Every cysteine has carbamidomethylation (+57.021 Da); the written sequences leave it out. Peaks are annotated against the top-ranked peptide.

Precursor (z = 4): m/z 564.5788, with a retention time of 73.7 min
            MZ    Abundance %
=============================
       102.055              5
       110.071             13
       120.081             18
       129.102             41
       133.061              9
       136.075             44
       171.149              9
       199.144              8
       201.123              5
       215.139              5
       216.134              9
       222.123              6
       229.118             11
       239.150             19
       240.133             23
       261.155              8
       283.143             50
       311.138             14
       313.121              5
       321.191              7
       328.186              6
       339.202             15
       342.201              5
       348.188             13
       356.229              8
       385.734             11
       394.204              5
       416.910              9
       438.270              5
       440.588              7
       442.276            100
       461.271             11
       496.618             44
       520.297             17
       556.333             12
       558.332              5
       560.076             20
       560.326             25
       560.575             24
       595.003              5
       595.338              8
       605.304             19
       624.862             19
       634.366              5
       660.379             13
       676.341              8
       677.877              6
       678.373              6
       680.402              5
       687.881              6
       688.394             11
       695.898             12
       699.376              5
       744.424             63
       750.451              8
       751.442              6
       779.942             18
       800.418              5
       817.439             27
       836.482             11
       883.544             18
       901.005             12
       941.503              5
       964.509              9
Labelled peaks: 883.544 = y(7) | 442.276 = y(7)(2+) | 556.333 = y(9)(2+) | 624.862 = y(10)(2+) | 416.910 = y(10)(3+) | 660.379 = y(11)(2+) | 440.588 = y(11)(3+) | 695.898 = y(12)(2+) | 744.424 = y(13)(2+) | 496.618 = y(13)(3+) | 779.942 = y(14)(2+) | 520.297 = y(14)(3+) | 836.482 = y(15)(2+) | 901.005 = y(16)(2+) | 356.229 = b(3) | 239.150 = b(2)-H2O | 240.133 = b(2)-NH3 | 120.081 = b(2)-H2O(2+) | 339.202 = b(3)-NH3 | 438.270 = b(4)-NH3 | 680.402 = b(6)-NH3 | 750.451 = b(7)-H2O | 677.877 = b(13)-H2O(2+) | 678.373 = b(13)-NH3(2+) | 560.076 = prec-H2O(4+) | 560.326 = prec-NH3(4+) | 171.149 = internal VV-CO | 199.144 = internal VV | 201.123 = internal VE-CO | 229.118 = internal VE | 328.186 = internal VVE | 342.201 = internal VEI | 605.304 = internal PAAHLD | 102.055 = E immonium | 110.071 = H immonium | 560.575 = prec-NH3(4+) isotope
Call: QKVVEIAPAAHLDPQLRTRL - confident, 99%
Precursor error: -2.2 ppm; Backbone bonds with an ion: 10 of 19; Protein's organism: Homo sapiens; Measured neutral mass: 2254.286 Da; Stretches of unproven order: Q1-V3, L12-D13, P14-L20

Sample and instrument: Material from Homo sapiens was analysed. Experimental condition: material: prefrontal cortex, sarkosyl-insoluble filament extract; clinical group: FTLD-TDP type C; extract: sarkosyl-insoluble, chymotrypsin digest; fraction: 1. The proteins were cleaved with chymotrypsin. Fragmentation: HCD; instrument: Q Exactive Plus.